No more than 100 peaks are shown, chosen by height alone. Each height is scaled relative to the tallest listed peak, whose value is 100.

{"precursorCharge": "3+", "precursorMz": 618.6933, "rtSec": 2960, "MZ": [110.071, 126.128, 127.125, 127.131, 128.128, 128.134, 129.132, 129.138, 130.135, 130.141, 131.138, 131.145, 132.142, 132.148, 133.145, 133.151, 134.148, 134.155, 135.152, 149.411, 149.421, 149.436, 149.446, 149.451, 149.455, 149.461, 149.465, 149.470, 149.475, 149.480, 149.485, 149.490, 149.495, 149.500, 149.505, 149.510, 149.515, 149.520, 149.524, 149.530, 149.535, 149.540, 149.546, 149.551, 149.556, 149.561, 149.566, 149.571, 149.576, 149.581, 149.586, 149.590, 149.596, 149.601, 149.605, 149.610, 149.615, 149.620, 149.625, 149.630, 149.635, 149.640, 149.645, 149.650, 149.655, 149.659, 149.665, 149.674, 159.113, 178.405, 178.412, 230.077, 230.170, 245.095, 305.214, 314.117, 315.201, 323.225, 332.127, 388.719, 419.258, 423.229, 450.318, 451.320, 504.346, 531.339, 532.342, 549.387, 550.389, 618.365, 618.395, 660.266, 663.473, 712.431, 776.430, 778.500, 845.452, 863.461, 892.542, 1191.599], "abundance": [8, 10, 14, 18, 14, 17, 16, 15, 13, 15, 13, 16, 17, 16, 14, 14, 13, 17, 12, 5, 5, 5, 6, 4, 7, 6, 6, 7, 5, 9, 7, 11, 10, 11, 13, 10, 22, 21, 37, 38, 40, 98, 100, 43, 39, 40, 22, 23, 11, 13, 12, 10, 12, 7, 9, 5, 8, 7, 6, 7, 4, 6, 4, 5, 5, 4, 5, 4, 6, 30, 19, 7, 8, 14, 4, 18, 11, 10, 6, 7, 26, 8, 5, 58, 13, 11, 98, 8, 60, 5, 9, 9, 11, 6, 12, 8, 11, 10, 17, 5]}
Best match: (tmtpro)-NIPM(ox)SVNDIVK(tmtpro) (confident)
Modifications: a TMTpro tag on the N-terminus, oxidation on M4 and a TMTpro tag on K11
Elemental formula: C69[13C]14H142N16[15N]4O24S
Calculated monoisotopic mass: 1853.0578 Da
Intensity explained: 40%
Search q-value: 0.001
Observed mass: 1853.058 Da
Peak annotations: 126.128 -> tag reporter, 127.125 -> tag reporter, 127.131 -> tag reporter, 128.128 -> tag reporter, 128.134 -> tag reporter, 129.132 -> tag reporter, 129.138 -> tag reporter, 130.135 -> tag reporter, 130.141 -> tag reporter, 131.138 -> tag reporter, 131.145 -> tag reporter, 132.142 -> tag reporter, 132.148 -> tag reporter, 133.145 -> tag reporter, 133.151 -> tag reporter, 134.148 -> tag reporter, 134.155 -> tag reporter, 135.152 -> tag reporter, 305.214 -> intact tag, 314.117 -> int(PM(ox)S-H2O), 332.127 -> int(PM(ox)S), 419.258 -> b(1), 451.320 -> y(1), 504.346 -> a(2), 532.342 -> b(2), 550.389 -> y(2), 660.266 -> int(PM(ox)SVND), 663.473 -> y(3), 712.431 -> b(4)-CH4SO, 776.430 -> b(4), 778.500 -> y(4), 845.452 -> b(5)-H2O, 863.461 -> b(5), 892.542 -> y(5), 1191.599 -> b(8)

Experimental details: Sample organism: Homo sapiens. Proteolysis was carried out with trypsin. How were the spectra acquired? On Orbitrap Fusion Lumos, using HCD.